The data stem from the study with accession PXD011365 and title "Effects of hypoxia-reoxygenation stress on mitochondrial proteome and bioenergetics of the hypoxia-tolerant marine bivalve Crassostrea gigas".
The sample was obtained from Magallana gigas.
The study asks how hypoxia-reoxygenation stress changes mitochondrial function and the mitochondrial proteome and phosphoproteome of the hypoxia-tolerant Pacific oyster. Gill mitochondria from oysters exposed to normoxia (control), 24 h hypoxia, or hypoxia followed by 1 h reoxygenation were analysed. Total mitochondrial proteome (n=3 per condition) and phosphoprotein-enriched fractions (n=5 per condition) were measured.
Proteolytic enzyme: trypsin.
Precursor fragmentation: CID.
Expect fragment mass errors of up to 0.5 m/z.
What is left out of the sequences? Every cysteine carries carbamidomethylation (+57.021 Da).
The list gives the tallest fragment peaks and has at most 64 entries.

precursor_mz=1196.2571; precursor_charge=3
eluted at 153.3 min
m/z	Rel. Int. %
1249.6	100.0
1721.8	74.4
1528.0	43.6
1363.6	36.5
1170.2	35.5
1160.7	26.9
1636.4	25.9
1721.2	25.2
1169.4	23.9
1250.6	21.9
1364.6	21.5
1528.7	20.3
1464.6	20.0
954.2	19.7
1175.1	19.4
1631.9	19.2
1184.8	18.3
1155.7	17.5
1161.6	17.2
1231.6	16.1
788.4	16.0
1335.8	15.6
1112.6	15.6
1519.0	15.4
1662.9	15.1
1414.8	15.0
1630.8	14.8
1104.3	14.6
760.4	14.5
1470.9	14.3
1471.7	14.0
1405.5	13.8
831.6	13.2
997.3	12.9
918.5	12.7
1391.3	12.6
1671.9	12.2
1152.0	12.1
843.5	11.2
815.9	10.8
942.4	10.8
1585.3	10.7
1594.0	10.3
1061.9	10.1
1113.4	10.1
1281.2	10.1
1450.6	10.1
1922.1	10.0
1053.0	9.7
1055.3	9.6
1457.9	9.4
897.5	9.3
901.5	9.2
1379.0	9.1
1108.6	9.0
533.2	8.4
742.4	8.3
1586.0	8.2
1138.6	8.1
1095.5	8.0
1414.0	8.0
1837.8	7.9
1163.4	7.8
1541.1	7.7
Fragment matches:
533.2 → y5+
760.4 → y7+ +NL
918.5 → y9+ +SA
1249.6 → y12+ +PSM(ox)
1363.6 → y13+ +N
1464.6 → y14+ +T
788.4 → b8+
1112.6 → b11+ +PVK
1630.8 → b15+
815.9 → b15++
954.2 → b17++ +YL
1061.9 → b19++ +SE
1169.4 → b21++ +TN
1379.0 → b25++
1414.0 → b26++ +A
1528.0 → b28++ +NL
1585.3 → b29++ +D
1721.2 → b32++ +TAV
742.4 → y7-H2O+
1155.7 → y21-H2O++
1391.3 → y25-H2O++
1541.1 → y29-NH3++
1095.5 → b11-NH3+
1053.0 → b19-H2O++
1160.7 → b21-H2O++
897.5 → y17++ or b16++
901.5 → y24+++ or y9-NH3+
1231.6 → a12+ or y12-H2O+
1113.4 → b11+ 13C
1250.6 → y12+ 13C
1364.6 → y13+ 13C
Best hit: DVFQAAGVPVKFEEIYLSETNPSM(ox)SANLDTAVK - secure, 99%
PTMs: oxidation on M24 | Molecular formula: C159H248N38O54S | Calculated mass: 3585.7549 Da | Mass error: -1.5 ppm | Cleavages seen: 13 of 32 | Neutral mass: 3585.749 Da